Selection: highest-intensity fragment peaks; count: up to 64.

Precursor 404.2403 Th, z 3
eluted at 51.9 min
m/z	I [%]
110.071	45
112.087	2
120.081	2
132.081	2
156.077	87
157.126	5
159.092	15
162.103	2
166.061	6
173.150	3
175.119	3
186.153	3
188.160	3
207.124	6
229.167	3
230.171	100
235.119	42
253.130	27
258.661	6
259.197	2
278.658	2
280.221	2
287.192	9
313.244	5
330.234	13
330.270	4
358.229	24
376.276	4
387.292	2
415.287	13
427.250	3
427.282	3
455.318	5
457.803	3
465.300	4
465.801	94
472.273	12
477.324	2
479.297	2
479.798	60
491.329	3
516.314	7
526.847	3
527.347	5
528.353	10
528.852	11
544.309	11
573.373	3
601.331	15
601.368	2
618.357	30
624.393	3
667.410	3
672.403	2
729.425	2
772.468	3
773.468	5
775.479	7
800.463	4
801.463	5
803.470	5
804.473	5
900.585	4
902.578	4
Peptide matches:
#1 [TMT6plex]-GAWGK[TMT6plex]PH | confident, 98%
Monoisotopic mass: 1209.7024 Da; Share of listed intensity explained: 62%; Cleavages seen: 6 of 6; Protein's organism: Saccharomyces cerevisiae; Termini: one end was not made by the enzyme; Residues whose order the peaks leave open: none
Peak assignments:
110.071,imm. H
156.077,y1+
159.092,imm. W
230.171,intact tag
235.119,y2-H2O+
253.130,y2+
259.197,a1+
287.192,b1+
330.234,a2+
358.229,b2+
387.292,internal GK[TMT6plex]-CO
415.287,internal GK[TMT6plex]
427.250,y5++
455.318,internal K[TMT6plex]P
479.798,b5++
516.314,a3+
544.309,b3+
601.331,b4+
601.368,internal WGK[TMT6plex]
667.410,y4+
672.403,internal AWGK[TMT6plex]

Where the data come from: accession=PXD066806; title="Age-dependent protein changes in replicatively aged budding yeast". organism=Saccharomyces cerevisiae. Recorded for this sample: strain: BY4743 (diploid); material: isolated nuclei. The proteins underwent trypsin digestion. Data were collected on Q Exactive.